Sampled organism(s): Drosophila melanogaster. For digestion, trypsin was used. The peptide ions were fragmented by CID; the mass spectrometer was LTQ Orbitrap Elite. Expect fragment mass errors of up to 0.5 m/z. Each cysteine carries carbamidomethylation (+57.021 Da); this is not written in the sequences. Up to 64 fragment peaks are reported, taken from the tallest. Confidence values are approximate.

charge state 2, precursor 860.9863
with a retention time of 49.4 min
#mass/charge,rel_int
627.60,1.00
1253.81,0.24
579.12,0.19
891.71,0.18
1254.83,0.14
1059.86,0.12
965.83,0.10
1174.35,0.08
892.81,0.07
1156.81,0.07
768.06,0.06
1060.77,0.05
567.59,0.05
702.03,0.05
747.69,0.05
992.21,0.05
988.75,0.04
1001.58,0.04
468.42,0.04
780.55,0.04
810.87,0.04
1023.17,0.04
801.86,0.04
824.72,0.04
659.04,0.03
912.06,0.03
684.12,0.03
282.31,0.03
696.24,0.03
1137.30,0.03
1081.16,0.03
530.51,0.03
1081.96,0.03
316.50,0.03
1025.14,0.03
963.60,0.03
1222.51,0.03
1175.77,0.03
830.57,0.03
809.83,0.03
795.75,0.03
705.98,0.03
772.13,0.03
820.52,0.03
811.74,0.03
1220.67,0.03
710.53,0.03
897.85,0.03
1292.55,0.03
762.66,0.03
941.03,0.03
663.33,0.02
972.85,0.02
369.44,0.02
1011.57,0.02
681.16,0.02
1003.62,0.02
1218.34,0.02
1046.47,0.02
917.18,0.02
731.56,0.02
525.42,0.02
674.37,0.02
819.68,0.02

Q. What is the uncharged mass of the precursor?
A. From (m/z − 1.00728) × 2 we get 1719.958 Da.

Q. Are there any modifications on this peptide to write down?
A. Modifications to report: none.

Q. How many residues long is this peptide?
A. 17 residues.

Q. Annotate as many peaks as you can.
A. y5 567.59, y8 +PVQ 891.71, y10 +PA 1059.86, y10++ 530.51, y11 +P 1156.81, y11++ 579.12, y12 +P 1253.81, y12++ 627.60, y15++ +PLA 768.06, b5 468.42, b9 830.57, a4 369.44, a8 731.56, y8 isotope 892.81, y10 isotope 1060.77, y12 isotope 1254.83

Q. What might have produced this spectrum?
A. VSPLAPPPAPVQPPTPR (very high)

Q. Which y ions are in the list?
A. y5, y8, y10, y11, y12 and y15.